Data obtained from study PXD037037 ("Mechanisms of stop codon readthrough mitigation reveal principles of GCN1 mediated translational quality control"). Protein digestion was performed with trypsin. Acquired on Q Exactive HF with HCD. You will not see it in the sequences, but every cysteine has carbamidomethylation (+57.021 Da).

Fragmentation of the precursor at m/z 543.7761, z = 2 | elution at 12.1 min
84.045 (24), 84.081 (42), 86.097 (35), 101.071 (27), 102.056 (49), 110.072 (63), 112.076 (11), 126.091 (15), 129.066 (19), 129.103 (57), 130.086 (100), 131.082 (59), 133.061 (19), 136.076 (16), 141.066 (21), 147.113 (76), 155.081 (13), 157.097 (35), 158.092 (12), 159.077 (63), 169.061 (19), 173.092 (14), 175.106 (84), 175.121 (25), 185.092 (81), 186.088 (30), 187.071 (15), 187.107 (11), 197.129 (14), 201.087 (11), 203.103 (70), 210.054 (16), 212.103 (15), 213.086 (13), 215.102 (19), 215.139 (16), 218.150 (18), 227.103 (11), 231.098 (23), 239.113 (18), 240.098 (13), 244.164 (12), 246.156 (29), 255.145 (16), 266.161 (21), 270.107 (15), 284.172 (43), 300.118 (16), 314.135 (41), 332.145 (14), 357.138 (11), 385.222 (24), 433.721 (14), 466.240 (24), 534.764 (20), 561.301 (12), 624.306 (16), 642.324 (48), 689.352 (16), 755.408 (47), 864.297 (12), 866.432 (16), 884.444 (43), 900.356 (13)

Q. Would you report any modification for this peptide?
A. No reportable modification.

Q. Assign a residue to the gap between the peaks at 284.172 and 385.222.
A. The residue mass of threonine (T) is 101.048, which matches the gap of 101.050.

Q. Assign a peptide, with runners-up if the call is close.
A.
#1 TTEIEQTHK | confident

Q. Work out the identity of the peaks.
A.
- 84.045: Imm-E-H2O
- 84.081: Imm-K-NH3
- 86.097: Imm-L/I
- 101.071: Imm-Q
- 102.056: Imm-E
- 110.072: Imm-H
- 129.103: y1-H2O
- 130.086: y1-NH3
- 147.113: y1
- 175.106: a2
- 185.092: b2-H2O
- 203.103: b2
- 213.086: int(TE-H2O)
- 231.098: int(TE)
- 239.113: int(TH)
- 266.161: y2-H2O
- 284.172: y2
- 314.135: b3-H2O
- 332.145: b3
- 385.222: y3
- 433.721: y7-H2O^2
- 534.764: prec-H2O^2
- 624.306: y5-H2O
- 642.324: y5
- 755.408: y6
- 866.432: y7-H2O
- 884.444: y7

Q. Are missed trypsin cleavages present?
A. Missed sites: 0.

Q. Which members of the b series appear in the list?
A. b2 and b3.

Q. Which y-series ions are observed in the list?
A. y1, y2, y3, y5, y6 and y7.

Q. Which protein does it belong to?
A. J domain-containing protein (dnj-29, Q9U1V9, Caenorhabditis elegans), residues 96 to 104.